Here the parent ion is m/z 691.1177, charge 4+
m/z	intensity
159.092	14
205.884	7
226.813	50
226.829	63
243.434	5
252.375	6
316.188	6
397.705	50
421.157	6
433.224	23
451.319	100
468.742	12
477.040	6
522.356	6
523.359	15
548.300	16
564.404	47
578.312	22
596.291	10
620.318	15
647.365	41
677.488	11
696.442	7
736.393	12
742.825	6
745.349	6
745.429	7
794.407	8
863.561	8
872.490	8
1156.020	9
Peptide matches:
1. (tmtpro)-DAGVM(ox)AASWAQYQAQDALIK(tmtpro) (0.90)
Mods: a TMTpro tag on the N-terminus, oxidation on M5 and a TMTpro tag on K20
Molecular formula: C110[13C]14H195N27[15N]4O37S
Measured neutral mass: 2760.442 Da
Fragment annotation:
* 159.092 = imm(W)
* 451.319 = y1
* 548.300 = b3
* 564.404 = y2
* 647.365 = b4
* 677.488 = y3
* 794.407 = b5
* 863.561 = y5

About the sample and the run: For digestion, trypsin was used. The spectra were recorded on Orbitrap Fusion Lumos.